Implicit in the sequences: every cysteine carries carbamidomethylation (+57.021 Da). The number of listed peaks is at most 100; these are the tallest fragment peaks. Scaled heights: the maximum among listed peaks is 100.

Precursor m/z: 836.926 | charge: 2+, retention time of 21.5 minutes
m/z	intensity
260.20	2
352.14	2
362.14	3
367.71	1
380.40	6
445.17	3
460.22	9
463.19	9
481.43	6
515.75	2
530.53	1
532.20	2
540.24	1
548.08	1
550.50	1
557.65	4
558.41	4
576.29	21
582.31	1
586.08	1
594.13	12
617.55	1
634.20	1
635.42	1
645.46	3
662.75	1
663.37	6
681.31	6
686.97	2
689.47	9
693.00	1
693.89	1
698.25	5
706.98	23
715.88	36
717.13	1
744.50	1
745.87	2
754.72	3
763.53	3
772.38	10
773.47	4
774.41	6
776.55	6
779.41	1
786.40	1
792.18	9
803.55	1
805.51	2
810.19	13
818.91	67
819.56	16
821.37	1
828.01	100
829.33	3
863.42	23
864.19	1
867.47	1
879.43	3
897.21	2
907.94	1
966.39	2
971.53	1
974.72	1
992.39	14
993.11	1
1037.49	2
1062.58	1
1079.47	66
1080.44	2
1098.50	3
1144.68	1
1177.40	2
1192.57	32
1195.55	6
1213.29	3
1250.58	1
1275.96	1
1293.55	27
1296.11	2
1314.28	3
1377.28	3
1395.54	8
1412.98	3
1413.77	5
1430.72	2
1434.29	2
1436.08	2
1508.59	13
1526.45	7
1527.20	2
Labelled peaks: 828.01 parent-H2O++, 1079.47 y10, 715.88 y13++, 1192.57 y11, 1293.55 y12, 706.98 y13-H2O++, 863.42 y8, 576.29 b5-H2O, 992.39 y9, 1508.59 b14-H2O, 810.19 b7, 594.13 b5, 772.38 y14++, 689.47 y6, 463.19 b4-H2O, 792.18 b7-H2O, 460.22 y4, 1395.54 b13-H2O, 1195.55 b11-H2O, 681.31 b6, 663.37 b6-H2O, 362.14 b3-H2O, 879.43 b8-H2O, 1098.50 b10, 966.39 b9-H2O, 352.14 a3
Suggested sequence: EIHTLSESSNDTVIK
Confidence: 99%
Modified residues: none; Calculated monoisotopic mass: 1671.8315 Da; Share of listed intensity explained: 67%; Bonds covered: 10 of 14; Source protein: Methyl-accepting chemotaxis protein 4 (mcp4_1, A0A136WIZ1); Residues: 275-289

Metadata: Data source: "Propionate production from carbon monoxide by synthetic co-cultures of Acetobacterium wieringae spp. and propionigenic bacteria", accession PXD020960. Species in the dataset: Acetobacterium wieringae and Anaerotignum neopropionicum DSM 3847. Sample details: strain: Acetobacterium wieringae strain JM + Anaerotignum neopropionicum DSM 3847; material: cell pellet; treatment: carbon monoxide with 20 mM acetate; medium: basal medium with 1 mM formate, 0.1 g/L yeast extract, 20 mM acetate, CO/N2/CO2 (50:30:20) headspace; time: day 15; extract: SDS lysate, in-gel trypsin digest; fraction: gel slice 3. Cleavage enzyme: trypsin. Acquired on LTQ Orbitrap with CID. MS2 resolution: low (0.5 m/z tolerance).